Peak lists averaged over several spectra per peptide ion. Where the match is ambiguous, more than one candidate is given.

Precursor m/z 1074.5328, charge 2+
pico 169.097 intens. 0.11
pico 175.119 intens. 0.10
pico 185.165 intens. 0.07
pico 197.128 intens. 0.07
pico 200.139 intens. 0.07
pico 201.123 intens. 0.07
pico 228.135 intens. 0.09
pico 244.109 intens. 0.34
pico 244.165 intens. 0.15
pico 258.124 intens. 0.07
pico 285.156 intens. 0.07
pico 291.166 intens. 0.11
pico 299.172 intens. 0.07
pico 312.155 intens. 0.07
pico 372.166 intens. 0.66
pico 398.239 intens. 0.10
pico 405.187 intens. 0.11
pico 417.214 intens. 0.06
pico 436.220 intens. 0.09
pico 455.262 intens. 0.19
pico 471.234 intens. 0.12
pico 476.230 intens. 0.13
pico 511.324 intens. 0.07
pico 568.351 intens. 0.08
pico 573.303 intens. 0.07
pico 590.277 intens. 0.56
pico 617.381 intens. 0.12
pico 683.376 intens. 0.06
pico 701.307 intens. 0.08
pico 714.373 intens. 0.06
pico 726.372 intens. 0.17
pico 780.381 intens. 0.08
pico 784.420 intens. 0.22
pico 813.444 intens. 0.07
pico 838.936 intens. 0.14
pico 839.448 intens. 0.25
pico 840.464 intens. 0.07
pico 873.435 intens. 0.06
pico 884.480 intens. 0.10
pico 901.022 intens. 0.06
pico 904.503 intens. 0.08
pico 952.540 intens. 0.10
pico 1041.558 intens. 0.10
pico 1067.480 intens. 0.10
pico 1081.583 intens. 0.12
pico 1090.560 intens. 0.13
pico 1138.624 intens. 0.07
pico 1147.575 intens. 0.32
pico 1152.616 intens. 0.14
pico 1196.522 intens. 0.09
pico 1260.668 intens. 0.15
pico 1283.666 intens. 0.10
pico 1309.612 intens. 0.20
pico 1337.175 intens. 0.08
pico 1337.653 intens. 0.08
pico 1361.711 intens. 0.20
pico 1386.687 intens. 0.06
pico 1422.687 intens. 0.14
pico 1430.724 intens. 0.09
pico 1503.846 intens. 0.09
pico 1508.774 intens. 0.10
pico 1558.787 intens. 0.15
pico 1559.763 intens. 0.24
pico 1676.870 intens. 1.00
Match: AWFALHLLEAMFQPSDSGK (almost certain, 99%)
Cleavages seen: 13 of 18
Protein match: Putative oxidoreductase YgfK (ygfK, Q46811)
Protein positions: 125-143
Taxon: Escherichia coli
Identified fragments: 258.124 b2, 291.166 y3, 405.187 b3, 476.230 b4, 590.277 y6, 701.307 y7-NH3, 726.372 b6, 780.381 y14++, 839.448 b7, 840.464 b7 iso1, 952.540 b8, 1067.480 y10, 1081.583 b9, 1152.616 b10, 1196.522 y11, 1283.666 b11, 1309.612 y12, 1422.687 y13, 1430.724 b12, 1558.787 b13, 1559.763 y14

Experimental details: The material is from Escherichia coli. Ion dissociation was performed by HCD.